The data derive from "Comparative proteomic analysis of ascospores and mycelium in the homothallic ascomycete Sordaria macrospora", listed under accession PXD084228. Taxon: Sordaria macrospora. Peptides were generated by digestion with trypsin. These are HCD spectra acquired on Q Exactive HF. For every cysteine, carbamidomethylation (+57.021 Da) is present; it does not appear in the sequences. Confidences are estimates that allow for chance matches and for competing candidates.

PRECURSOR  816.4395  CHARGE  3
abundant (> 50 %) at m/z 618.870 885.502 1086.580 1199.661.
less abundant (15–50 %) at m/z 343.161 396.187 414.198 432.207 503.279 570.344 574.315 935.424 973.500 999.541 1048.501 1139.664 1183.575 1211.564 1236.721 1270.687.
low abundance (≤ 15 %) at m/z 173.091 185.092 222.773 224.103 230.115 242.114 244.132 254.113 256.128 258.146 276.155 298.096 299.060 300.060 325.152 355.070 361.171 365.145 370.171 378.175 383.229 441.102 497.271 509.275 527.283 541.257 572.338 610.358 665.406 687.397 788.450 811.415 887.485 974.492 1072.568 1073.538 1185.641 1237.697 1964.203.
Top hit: RAETFQSDIYPPATGLKPAVSAK
Confidence: possible, 60%
Neutral mass: 2446.297 Da
Ion assignments: 572.338 -> y6, 1139.664 -> y12, 570.344 -> y12++, 1236.721 -> y13, 618.870 -> y13++, 935.424 -> b8, 1048.501 -> b9, 1211.564 -> b10, 610.358 -> y13-NH3++, 1183.575 -> a10, 230.115 -> ATG internal, 258.146 -> AVS internal